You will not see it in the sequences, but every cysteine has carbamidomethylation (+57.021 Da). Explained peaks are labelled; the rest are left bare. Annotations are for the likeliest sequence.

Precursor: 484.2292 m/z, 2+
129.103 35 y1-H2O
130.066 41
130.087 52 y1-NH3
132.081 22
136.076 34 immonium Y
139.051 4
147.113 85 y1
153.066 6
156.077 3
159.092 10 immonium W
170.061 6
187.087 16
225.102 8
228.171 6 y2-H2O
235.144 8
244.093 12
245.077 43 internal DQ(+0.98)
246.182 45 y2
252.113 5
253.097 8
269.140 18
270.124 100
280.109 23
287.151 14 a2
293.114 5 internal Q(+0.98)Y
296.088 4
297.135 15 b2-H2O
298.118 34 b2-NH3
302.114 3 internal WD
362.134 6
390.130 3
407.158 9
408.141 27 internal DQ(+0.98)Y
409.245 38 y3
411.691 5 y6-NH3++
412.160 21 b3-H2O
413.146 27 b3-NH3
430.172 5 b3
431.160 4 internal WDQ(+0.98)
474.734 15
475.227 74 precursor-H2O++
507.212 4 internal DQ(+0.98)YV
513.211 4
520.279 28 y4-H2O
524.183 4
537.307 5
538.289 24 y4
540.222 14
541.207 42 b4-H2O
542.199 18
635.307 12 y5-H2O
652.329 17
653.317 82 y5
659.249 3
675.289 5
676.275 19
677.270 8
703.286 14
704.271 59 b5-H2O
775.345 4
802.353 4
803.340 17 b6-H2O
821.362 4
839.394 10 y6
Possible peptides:
* QWDQ(+0.98)YVK | 99%
Mass error: -0.9 ppm | Share of listed intensity explained: 66% | Cleavages seen: 6 of 6 | Protein match: Phosphatidylcholine transfer protein (PCTP, Q9UKL6) | Species: Homo sapiens

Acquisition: Source organism: Homo sapiens. The protease used was trypsin. MS2 fragmentation method: HCD.